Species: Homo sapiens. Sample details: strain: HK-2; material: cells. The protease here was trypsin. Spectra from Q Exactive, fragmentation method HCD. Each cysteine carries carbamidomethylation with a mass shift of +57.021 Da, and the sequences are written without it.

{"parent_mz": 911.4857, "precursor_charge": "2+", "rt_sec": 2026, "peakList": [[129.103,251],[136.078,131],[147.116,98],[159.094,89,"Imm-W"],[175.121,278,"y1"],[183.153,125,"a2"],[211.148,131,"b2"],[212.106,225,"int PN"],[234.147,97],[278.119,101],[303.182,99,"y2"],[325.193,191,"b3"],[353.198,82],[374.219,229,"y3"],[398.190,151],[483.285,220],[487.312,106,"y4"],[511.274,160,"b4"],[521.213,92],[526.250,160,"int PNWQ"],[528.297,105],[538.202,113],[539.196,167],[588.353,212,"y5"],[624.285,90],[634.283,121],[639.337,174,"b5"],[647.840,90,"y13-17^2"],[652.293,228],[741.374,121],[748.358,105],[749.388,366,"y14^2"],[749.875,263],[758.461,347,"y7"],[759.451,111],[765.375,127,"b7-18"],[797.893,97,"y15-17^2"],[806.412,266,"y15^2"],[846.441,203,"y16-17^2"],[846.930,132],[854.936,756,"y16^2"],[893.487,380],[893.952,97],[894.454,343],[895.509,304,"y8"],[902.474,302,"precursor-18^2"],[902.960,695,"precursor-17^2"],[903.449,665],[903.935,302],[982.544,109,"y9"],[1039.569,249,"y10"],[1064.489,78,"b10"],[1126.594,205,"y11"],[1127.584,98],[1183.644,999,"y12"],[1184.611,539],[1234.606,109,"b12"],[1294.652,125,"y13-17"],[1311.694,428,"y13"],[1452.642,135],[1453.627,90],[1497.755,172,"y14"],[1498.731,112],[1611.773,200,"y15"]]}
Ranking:
1. LPNWQGSGSHGLTIAQR - very high, 99%
Theoretical neutral mass: 1820.9282 Da; Precursor mass error: +15.7 ppm; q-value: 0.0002; Organism: Homo sapiens